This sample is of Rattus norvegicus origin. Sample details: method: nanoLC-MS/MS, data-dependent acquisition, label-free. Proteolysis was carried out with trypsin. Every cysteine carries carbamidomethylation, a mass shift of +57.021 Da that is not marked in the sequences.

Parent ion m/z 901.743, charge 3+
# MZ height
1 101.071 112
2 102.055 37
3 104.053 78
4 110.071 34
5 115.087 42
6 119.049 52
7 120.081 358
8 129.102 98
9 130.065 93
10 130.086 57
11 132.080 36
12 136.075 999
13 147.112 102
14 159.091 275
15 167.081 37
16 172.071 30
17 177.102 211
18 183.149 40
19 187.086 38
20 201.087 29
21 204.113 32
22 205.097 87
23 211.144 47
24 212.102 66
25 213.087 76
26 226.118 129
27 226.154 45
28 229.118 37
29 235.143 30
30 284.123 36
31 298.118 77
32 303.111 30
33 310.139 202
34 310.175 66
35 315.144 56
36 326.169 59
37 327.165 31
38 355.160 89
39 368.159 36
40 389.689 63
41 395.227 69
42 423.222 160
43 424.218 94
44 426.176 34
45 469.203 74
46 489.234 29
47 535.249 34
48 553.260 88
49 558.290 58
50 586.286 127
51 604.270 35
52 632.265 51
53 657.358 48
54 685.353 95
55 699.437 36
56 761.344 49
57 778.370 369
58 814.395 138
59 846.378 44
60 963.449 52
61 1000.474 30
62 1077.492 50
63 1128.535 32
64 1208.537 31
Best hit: GFYPPDIYVEWQMNGQPQENYK
Certainty: highly likely, 90%
PTMs: none
Share of listed intensity explained: 79%
Backbone bonds with an ion: 10 of 21
Observed mass: 2702.207 Da
Stretches of unproven order: G1-F2, P4-Q12, G15-Q16, P17-Q18
Labelled peaks:
101.071: imm Q
102.055: imm E
104.053: imm M
120.081: imm F
129.102: y1-H2O
130.086: y1-NH3
136.075: imm Y
147.112: y1
159.091: imm W
172.071: internal NG
177.102: a2
187.086: b2-H2O
205.097: b2
213.087: internal PD
226.118: internal QP
229.118: internal DI
303.111: internal MNG
310.139: internal PPD
310.175: y2
315.144: internal WQ
326.169: internal PDI
355.160: internal PQE
368.159: b3
389.689: y6++
423.222: internal PPDI
424.218: y3
469.203: internal PQEN
489.234: internal PDIY
535.249: y4-H2O
553.260: y4
586.286: internal PPDIY
632.265: internal PQENY
685.353: internal PPDIYV
761.344: y6-NH3
778.370: y6
963.449: y8
1077.492: y9
1208.537: y10